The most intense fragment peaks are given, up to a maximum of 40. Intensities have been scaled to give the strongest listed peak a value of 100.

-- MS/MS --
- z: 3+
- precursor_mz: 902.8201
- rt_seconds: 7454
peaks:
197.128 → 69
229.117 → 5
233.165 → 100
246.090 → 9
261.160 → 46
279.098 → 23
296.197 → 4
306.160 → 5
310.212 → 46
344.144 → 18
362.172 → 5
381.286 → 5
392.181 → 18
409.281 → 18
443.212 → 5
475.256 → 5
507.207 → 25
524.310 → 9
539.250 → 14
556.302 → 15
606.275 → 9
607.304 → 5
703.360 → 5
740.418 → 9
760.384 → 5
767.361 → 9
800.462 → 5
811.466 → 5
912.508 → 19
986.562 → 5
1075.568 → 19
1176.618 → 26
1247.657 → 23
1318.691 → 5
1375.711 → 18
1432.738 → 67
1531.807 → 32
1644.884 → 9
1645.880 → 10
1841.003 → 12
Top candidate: FIYDLDVPVIVGGAATYTAALHLMR (99%)
Mods: none
Chemical formula: C126H196N30O34S
Monoisotopic mass: 2705.4251 Da
Mass error: +4.9 ppm
Bond coverage: 17 of 24
Fragment ions: 197.128 -> int VP, 229.117 -> int DL, 233.165 -> a_2, 261.160 -> b_2, 279.098 -> int YD, 296.197 -> int VPV, 306.160 -> y_2, 310.212 -> int PVI, 344.144 -> int DLD, 392.181 -> int IYD, 409.281 -> int VPVI, 443.212 -> int DLDV, 507.207 -> int YDLD, 539.250 -> b_4, 556.302 -> y_4, 740.418 -> y_6, 767.361 -> b_6, 811.466 -> y_7, 912.508 -> y_8, 1075.568 -> y_9, 1176.618 -> y_10, 1247.657 -> y_11, 1318.691 -> y_12, 1375.711 -> y_13, 1432.738 -> y_14, 1531.807 -> y_15, 1644.884 -> y_16, 1645.880 -> y_16 isotope, 1841.003 -> y_18

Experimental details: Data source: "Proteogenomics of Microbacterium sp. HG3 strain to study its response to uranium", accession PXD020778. The sample analysed here came from Microbacterium sp. The sample: strain: HG3. Protein digestion was performed with trypsin. Mass spectrometer used: Q Exactive HF.